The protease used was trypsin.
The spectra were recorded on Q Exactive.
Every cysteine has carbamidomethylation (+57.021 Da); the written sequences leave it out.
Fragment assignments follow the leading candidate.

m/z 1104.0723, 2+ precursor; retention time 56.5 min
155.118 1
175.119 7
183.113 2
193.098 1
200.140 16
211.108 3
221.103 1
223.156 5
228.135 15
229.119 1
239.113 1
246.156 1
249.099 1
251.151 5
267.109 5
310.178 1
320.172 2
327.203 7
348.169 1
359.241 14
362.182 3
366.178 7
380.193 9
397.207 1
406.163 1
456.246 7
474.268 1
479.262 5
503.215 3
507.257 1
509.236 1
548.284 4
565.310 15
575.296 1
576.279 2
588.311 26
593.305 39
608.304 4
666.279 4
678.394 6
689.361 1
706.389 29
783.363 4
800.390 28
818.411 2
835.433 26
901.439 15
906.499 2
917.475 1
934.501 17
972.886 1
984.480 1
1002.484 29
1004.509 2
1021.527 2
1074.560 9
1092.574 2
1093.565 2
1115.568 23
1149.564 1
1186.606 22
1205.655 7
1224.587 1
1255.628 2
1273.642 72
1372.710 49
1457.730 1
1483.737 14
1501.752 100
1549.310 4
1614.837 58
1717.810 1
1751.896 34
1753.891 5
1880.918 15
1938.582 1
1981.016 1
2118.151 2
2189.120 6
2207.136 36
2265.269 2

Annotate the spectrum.
175.119 y1 | 200.140 a2 | 211.108 b2-NH3 | 223.156 internal-HI-CO | 228.135 b2 | 229.119 internal-VE | 239.113 internal-EH-CO | 246.156 y2 | 249.099 internal-EH-H2O | 251.151 internal-HI | 267.109 internal-EH | 310.178 b3-NH3 | 327.203 b3 | 348.169 internal-VEH-H2O | 359.241 y3 | 362.182 internal-EHI-H2O | 366.178 internal-VEH | 380.193 internal-EHI | 456.246 b4 | 474.268 y4 | 479.262 internal-IVEH | 509.236 internal-EHIE | 565.310 a5 | 575.296 b5-H2O | 576.279 b5-NH3 | 588.311 y5 | 593.305 b5 | 678.394 a6 | 689.361 b6-NH3 | 706.389 b6 | 783.363 y7-NH3 | 800.390 y7 | 818.411 b7-NH3 | 835.433 b7 | 901.439 y8 | 917.475 b8-NH3 | 934.501 b8 | 984.480 y9-H2O | 1002.484 y9 | 1004.509 b9-NH3 | 1021.527 b9 | 1074.560 b10-H2O | 1092.574 b10 | 1115.568 y10 | 1186.606 y11 | 1205.655 b11 | 1255.628 y12-H2O | 1273.642 y12 | 1372.710 y13 | 1483.737 y14-H2O | 1501.752 y14 | 1614.837 y15 | 1751.896 y16 | 2207.136 precursor

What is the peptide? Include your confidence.
NIVEHIEVSALTTPDNDLAR
Certainty: confident

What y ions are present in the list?
y1, y2, y3, y4, y5, y7, y8, y9, y10, y11, y12, y13, y14, y15 and y16.

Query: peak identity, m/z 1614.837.
At m/z 1614.837 the ion is y15, which denotes the last 15 residues (IEVSALTTPDNDLAR), charge 1+.

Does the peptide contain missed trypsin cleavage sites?
Count: 0.